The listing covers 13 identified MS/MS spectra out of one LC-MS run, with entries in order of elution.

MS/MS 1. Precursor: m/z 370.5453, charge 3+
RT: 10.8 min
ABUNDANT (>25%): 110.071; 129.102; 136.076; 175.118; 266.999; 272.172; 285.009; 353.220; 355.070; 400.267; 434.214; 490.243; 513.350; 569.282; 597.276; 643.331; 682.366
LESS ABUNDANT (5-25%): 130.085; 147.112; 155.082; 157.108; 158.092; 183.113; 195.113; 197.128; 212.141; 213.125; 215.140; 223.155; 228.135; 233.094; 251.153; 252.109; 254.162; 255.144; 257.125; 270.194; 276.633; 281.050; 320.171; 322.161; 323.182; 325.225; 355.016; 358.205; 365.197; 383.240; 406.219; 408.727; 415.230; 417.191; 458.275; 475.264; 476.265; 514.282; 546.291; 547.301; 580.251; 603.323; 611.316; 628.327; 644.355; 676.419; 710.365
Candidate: RYNYLKPR
ID confidence: 99%
Error: -0.1 ppm | Explained intensity: 51%
Assigned peaks: y1 = 175.118, y2 = 272.172, y3 = 400.267, y4 = 513.350, y5 = 676.419, b2 = 320.171, b3 = 434.214, b4 = 597.276, b5 = 710.365, y1-H2O = 157.108, y1-NH3 = 158.092, y2-H2O = 254.162, y2-NH3 = 255.144, y3-NH3 = 383.240, b3-NH3 = 417.191, b4-NH3 = 580.251, a3 = 406.219, a4 = 569.282, a5 = 682.366, Imm-Y = 136.076

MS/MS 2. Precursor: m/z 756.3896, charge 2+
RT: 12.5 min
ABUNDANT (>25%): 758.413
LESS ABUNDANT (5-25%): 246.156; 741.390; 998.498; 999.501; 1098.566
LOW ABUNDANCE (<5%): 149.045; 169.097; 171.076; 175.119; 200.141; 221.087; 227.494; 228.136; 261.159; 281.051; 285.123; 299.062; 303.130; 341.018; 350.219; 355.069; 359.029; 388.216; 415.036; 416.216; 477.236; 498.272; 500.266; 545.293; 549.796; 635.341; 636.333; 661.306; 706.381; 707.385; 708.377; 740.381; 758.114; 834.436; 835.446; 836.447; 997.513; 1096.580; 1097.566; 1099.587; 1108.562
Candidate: STNIVYQAHHVSR
ID confidence: 90%
Error: +0.4 ppm | Explained intensity: 11% | Protein's organism: Bos taurus
Assigned peaks: y1 = 175.119, y4 = 498.272, y5 = 635.341, y6 = 706.381, y7 = 834.436, y8 = 997.513, y9 = 1096.580, b3 = 303.130, b4 = 416.216, b2-H2O = 171.076, b3-H2O = 285.123

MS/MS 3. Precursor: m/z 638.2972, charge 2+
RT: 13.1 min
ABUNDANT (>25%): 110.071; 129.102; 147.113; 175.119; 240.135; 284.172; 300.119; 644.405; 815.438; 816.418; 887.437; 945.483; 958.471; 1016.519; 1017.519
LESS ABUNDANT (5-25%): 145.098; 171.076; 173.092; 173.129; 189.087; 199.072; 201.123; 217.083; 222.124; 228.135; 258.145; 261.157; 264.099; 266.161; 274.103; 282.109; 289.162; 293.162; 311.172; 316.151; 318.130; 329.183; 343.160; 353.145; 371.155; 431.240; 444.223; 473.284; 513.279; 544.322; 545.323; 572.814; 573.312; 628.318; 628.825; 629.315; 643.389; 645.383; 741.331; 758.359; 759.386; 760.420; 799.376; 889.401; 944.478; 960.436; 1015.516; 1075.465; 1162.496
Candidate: ISDAMNMGHTAK
ID confidence: 90%
Also possible: ESTAAGNDVFHK (prob. 5%)
More than one sequence is compatible with the scan.
Error: +4.0 ppm | Explained intensity: 20% | Protein's organism: Bos taurus
Assigned peaks, taking the likeliest candidate: y1 = 147.113, y5 = 513.279, y7 = 758.359, y8 = 889.401, y9 = 960.436, y10 = 1075.465, y11 = 1162.496, b2 = 201.123, b3 = 316.151, y1-H2O = 129.102, y7-NH3 = 741.331, a2 = 173.129, Imm-H = 110.071
Looks chimeric with: EKAEGDVAALNR, 2+, precursor 636.83. Ions: y1 = 175.119, b2 = 258.145, y2 = 289.162, b3 = 329.183, y4 = 473.284, y5 = 544.322, y6 = 643.389, y8 = 815.438, y9 = 944.478, y10 = 1015.516

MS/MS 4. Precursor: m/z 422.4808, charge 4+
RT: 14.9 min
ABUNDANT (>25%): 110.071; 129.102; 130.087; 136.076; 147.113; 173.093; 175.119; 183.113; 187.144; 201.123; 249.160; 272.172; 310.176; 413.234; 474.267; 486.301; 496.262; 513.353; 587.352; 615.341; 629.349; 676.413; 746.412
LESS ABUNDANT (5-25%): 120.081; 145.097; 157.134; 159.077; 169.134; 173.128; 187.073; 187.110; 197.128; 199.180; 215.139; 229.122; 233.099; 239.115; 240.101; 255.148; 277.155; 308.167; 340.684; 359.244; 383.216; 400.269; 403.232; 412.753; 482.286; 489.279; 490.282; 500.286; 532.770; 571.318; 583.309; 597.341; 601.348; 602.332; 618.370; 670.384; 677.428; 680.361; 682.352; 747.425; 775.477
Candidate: MEKGEHSIVYLKPR
ID confidence: 90%
Error: +1.1 ppm | Explained intensity: 22% | Protein's organism: Bos taurus
Assigned peaks: y1 = 175.119, y2 = 272.172, y3 = 400.269, y4 = 513.353, y5 = 676.413, y6 = 775.477, y2-NH3 = 255.148, a2 = 233.099, Imm-H = 110.071, Imm-Y = 136.076

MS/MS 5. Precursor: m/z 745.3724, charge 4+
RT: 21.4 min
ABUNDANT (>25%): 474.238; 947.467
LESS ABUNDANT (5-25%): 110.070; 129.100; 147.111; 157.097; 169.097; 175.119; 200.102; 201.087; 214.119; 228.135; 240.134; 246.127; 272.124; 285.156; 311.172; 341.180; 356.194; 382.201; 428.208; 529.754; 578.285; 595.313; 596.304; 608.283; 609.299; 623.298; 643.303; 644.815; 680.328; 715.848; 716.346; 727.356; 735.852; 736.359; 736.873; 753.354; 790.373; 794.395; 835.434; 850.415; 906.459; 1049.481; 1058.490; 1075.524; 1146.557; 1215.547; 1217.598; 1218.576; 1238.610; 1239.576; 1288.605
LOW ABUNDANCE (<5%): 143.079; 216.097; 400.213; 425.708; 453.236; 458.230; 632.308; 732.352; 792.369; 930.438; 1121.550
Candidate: GVAEASQPDKPSAPAAAAAAAAQPPASHGPER
ID confidence: 99%
Error: -1.2 ppm | Explained intensity: 70% | Protein's organism: Bos taurus
Assigned peaks: y1 = 175.119, y4 = 458.230, y7 = 753.354, y8 = 850.415, y8 2+ = 425.708, y9 = 947.467, y9 2+ = 474.238, y10 = 1075.524, y11 = 1146.557, y12 = 1217.598, y12 2+ = 609.299, y13 2+ = 644.815, y15 2+ = 715.848, y20 2+ = 906.459, b2 = 157.097, b3 = 228.135, b5 = 428.208, b7 = 643.303, b13 = 1238.610, y9-NH3 = 930.438, y10-NH3 = 1058.490, y10-NH3 2+ = 529.754, a2 = 129.100, int(AA) = 143.079, int(AP) = 169.097, int(AQ) = 200.102, int(AE) = 201.087, int(AAA) = 214.119, int(SQ) = 216.097, int(APA) = 240.134, int(AEA) = 272.124, int(AAAA) = 285.156, int(APAA) = 311.172, int(PDK) = 341.180, int(PDKPSA) = 596.304, Imm-H = 110.070, y15 2+ isotope = 716.346

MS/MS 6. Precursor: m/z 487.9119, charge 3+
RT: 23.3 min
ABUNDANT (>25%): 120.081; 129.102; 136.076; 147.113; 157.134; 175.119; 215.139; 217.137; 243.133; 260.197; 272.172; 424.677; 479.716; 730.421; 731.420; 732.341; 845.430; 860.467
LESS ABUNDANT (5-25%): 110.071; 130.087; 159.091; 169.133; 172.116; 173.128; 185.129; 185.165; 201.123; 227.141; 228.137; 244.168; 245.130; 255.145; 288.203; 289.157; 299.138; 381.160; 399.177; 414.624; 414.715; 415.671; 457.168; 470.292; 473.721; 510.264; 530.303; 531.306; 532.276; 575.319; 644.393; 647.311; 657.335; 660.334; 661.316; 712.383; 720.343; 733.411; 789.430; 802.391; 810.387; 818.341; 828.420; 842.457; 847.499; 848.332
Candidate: GAHTHLSTFSFTR
ID confidence: 90%
Error: -1.5 ppm | Explained intensity: 12% | Protein's organism: Bos taurus
Assigned peaks: y1 = 175.119, y4 = 510.264, y5 = 657.335, y7 = 845.430, Imm-H = 110.071, Imm-F = 120.081

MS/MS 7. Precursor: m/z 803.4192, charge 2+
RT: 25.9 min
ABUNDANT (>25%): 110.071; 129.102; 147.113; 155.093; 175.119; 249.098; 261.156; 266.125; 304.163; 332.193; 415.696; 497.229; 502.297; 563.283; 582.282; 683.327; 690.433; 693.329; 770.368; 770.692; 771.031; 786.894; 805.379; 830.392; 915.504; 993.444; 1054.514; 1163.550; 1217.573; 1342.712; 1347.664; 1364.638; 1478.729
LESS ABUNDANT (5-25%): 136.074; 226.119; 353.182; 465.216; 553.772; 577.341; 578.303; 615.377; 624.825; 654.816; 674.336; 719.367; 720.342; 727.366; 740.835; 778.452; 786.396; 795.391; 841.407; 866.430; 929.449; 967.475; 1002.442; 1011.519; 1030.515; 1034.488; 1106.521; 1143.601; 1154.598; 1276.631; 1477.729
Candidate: KLFYSTFATEDRK
ID confidence: 90%
Error: +2.5 ppm | Explained intensity: 19% | Protein's organism: Bos taurus
Assigned peaks: y1 = 147.113, y6 = 719.367, y7 = 866.430, y8 = 967.475, y9 = 1054.514, y10 = 1217.573, y11 = 1364.638, y12 = 1477.729, y1-H2O = 129.102, Imm-Y = 136.074, y12 isotope = 1478.729
Looks chimeric with: HQAQIDHYLGLANK, 2+, precursor 804.42. Ions: y2 = 261.156, b2 = 266.125, y3 = 332.193, b4 = 465.216, y5 = 502.297, b5 = 578.303, y6 = 615.377, b6 = 693.329, b7 = 830.392, y8 = 915.504, b8 = 993.444, b10 = 1163.550, b11 = 1276.631, y12 = 1342.712

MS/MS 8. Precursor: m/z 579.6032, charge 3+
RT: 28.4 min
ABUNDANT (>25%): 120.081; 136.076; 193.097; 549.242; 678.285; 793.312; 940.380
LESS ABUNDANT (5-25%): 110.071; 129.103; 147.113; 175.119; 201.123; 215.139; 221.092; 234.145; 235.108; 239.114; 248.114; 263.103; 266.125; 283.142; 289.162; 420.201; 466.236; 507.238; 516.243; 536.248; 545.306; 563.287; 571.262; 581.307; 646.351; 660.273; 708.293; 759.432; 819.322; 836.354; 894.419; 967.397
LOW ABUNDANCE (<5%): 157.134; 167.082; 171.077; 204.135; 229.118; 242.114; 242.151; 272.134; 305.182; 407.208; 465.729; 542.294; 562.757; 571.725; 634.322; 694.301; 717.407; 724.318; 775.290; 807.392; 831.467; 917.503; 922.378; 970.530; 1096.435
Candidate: IQGGSVVEMQGDEMTR
ID confidence: 90%
Error: +0.5 ppm | Explained intensity: 9% | Protein's organism: Bos taurus
Assigned peaks: y1 = 175.119, y3 = 407.208, y4 = 536.248, y6 = 708.293, y7 = 836.354, y8 = 967.397, y9 = 1096.435, b2 = 242.151, b6 = 542.294, y7-NH3 = 819.322

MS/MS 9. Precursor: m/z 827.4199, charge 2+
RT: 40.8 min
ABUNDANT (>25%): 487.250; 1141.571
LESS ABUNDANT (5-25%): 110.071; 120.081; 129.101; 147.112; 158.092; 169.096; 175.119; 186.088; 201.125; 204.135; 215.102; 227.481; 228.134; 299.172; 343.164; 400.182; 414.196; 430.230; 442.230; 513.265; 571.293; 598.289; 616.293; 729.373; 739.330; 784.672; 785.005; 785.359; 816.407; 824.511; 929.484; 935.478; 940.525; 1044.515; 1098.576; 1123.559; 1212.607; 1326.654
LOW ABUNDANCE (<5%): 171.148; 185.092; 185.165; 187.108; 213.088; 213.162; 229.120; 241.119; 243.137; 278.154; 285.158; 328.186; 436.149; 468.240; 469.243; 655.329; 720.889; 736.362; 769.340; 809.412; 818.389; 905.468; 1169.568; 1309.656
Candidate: VDINAPDLSLEGPEGK
ID confidence: 99%
Error: -0.3 ppm | Explained intensity: 70% | Protein's organism: Bos taurus
Assigned peaks: y1 = 147.112, y2 = 204.135, y4 = 430.230, y5 = 487.250, y6 = 616.293, y7 = 729.373, y8 = 816.407, y9 = 929.484, y10 = 1044.515, y11 = 1141.571, y11 2+ = 571.293, y12 = 1212.607, y13 = 1326.654, b2 = 215.102, b3 = 328.186, b4 = 442.230, b5 = 513.265, y1-H2O = 129.101, y5-H2O = 469.243, y6-H2O = 598.289, y11-H2O = 1123.559, a2 = 187.108, int(NA-CO) = 158.092, int(AP) = 169.096, int(PD-CO) = 185.092, int(NA) = 186.088, int(LS) = 201.125, int(PD) = 213.088, int(IN) = 228.134, int(DI) = 229.120, int(INA) = 299.172, int(DIN) = 343.164, int(DINA) = 414.196, int(PDLSLE) = 655.329

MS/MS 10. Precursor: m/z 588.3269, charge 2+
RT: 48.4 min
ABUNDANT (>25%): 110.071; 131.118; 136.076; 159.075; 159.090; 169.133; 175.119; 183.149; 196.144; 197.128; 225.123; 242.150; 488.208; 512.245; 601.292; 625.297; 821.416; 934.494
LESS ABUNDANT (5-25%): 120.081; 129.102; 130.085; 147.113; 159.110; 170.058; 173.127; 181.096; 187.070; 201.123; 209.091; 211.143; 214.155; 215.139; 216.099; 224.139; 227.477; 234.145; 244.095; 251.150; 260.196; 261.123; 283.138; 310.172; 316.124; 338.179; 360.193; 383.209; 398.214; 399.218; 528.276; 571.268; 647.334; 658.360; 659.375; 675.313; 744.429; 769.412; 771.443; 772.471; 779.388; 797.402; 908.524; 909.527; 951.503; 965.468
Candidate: LQLPVWEYK
ID confidence: 99%
Error: +0.5 ppm | Explained intensity: 33% | Protein's organism: Bos taurus
Assigned peaks: y1 = 147.113, y2 = 310.172, y4 = 625.297, y6 = 821.416, y7 = 934.494, b2 = 242.150, y1-H2O = 129.102, y1-NH3 = 130.085, b2-H2O = 224.139, b2-NH3 = 225.123, a2 = 214.155, int(PVW) = 383.209, int(PVWEY) = 675.313, Imm-Y = 136.076, Imm-W = 159.090

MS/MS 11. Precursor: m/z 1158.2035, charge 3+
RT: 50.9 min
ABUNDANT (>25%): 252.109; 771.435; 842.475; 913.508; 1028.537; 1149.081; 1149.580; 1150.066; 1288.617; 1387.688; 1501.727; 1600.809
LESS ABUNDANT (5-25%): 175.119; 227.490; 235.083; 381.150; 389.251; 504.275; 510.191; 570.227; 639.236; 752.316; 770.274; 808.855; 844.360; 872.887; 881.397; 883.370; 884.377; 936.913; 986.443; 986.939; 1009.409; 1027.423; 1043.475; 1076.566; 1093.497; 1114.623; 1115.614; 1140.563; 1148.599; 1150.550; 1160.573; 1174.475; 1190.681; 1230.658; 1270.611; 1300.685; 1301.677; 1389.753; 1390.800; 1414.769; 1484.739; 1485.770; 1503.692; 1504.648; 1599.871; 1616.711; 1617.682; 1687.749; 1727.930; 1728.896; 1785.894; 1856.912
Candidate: NHEEEMKEFSNQLAGQVNVEMDAAPAVDLTR
ID confidence: 99%
Error: -4.3 ppm | Explained intensity: 61% | Protein's organism: Bos taurus
Assigned peaks: y1 = 175.119, y3 = 389.251, y4 = 504.275, y7 = 771.435, y8 = 842.475, y9 = 913.508, y10 = 1028.537, y12 = 1288.617, y13 = 1387.688, y14 = 1501.727, y15 = 1600.809, y17 = 1785.894, y18 = 1856.912, y22 2+ = 1150.066, b2 = 252.109, b3 = 381.150, b4 = 510.191, b5 = 639.236, b6 = 770.274, b8 = 1027.423, b9 = 1174.475, b12 2+ = 752.316, b13 = 1616.711, b13 2+ = 808.855, b14 = 1687.749, b14 2+ = 844.360, b15 2+ = 872.887, b16 2+ = 936.913, b17 2+ = 986.443, b18 2+ = 1043.475, y12-H2O = 1270.611, b2-NH3 = 235.083, b8-H2O = 1009.409, b17 2+ isotope = 986.939

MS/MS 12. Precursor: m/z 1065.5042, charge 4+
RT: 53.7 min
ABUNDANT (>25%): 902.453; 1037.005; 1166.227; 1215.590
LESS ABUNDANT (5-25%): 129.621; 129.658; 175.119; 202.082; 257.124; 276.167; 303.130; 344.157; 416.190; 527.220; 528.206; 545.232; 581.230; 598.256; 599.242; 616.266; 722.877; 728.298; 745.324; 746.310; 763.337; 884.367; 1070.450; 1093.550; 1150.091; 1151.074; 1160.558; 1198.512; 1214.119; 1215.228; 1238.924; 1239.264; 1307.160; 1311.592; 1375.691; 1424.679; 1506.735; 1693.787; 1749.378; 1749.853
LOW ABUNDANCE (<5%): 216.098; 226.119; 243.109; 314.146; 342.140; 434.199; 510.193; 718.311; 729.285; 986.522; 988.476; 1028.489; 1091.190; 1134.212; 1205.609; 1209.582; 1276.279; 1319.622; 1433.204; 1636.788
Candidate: SNTGGQAFPQC[Carbamidomethyl]VFDHWQILPGDPFDNTSRPSQVVAETR
ID confidence: 99%
Error: -1.2 ppm | Explained intensity: 75% | Protein's organism: Bos taurus
Assigned peaks: y1 = 175.119, y2 = 276.167, y9 = 986.522, y13 2+ = 722.877, y16 2+ = 902.453, y18 2+ = 988.476, y19 2+ = 1037.005, y20 2+ = 1093.550, y21 2+ = 1150.091, y22 2+ = 1214.119, y23 2+ = 1307.160, y24 2+ = 1375.691, y25 2+ = 1433.204, y26 2+ = 1506.735, y28 3+ = 1091.190, y30 3+ = 1166.227, y32 3+ = 1238.924, y35 3+ = 1319.622, b2 = 202.082, b3 = 303.130, b6 = 545.232, b7 = 616.266, b8 = 763.337, y19-NH3 2+ = 1028.489, y22-NH3 2+ = 1205.609, y25-NH3 2+ = 1424.679, b4-H2O = 342.140, b6-H2O = 527.220, b6-NH3 = 528.206, b7-H2O = 598.256, b7-NH3 = 599.242, b8-H2O = 745.324, b8-NH3 = 746.310, int(NT) = 216.098, int(PQ) = 226.119, int(GGQ) = 243.109, int(GQA) = 257.124, int(GGQA) = 314.146, int(TGGQ) = 344.157, y32 3+ isotope = 1239.264

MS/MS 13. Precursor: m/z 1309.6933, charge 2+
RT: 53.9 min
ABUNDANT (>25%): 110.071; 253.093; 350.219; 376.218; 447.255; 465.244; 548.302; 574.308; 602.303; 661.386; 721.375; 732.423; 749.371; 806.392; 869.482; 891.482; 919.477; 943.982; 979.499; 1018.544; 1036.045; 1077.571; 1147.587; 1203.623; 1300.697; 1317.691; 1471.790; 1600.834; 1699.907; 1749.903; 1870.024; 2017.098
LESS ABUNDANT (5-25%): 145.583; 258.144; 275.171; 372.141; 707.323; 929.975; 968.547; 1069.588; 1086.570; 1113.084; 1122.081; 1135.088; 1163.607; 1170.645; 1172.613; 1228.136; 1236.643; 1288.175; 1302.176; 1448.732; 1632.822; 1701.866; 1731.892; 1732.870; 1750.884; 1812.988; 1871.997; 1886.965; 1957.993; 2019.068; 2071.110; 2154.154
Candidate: VIHDHFGIVEGLMTTVHAITATQK
ID confidence: 99%
Error: +1.3 ppm | Explained intensity: 89% | Protein's organism: Bos taurus
Assigned peaks: y2 = 275.171, y3 = 376.218, y4 = 447.255, y5 = 548.302, y6 = 661.386, y7 = 732.423, y8 = 869.482, y9 = 968.547, y10 = 1069.588, y11 = 1170.645, y14 = 1471.790, y15 = 1600.834, y16 = 1699.907, y17 = 1812.988, y18 = 1870.024, y20 2+ = 1077.571, y21 2+ = 1135.088, y22 2+ = 1203.623, b3 = 350.219, b4 = 465.244, b5 = 602.303, b6 = 749.371, b7 = 806.392, b8 = 919.477, b9 = 1018.544, b10 = 1147.587, b12 = 1317.691, b13 = 1448.732, b16 = 1749.903, b17 = 1886.965, b17 2+ = 943.982, b18 = 1957.993, b18 2+ = 979.499, b19 2+ = 1036.045, b20 2+ = 1086.570, b21 2+ = 1122.081, b22 2+ = 1172.613, b23 2+ = 1236.643, y2-NH3 = 258.144, b15-H2O = 1632.822, b16-H2O = 1731.892, b21-H2O 2+ = 1113.084, b22-H2O 2+ = 1163.607, a5 = 574.308, a6 = 721.375, a8 = 891.482, p-H2O 2+ = 1300.697, int(HD) = 253.093, Imm-H = 110.071

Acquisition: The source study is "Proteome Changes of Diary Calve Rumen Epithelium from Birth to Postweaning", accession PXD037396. The sample was obtained from Bos taurus. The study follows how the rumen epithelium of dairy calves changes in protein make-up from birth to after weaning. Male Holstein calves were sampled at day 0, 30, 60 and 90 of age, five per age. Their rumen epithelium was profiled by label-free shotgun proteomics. Experimental condition: strain: Holstein; material: rumen epithelium. The digesting enzyme was trypsin. Data were collected with HCD fragmentation on Q Exactive HF.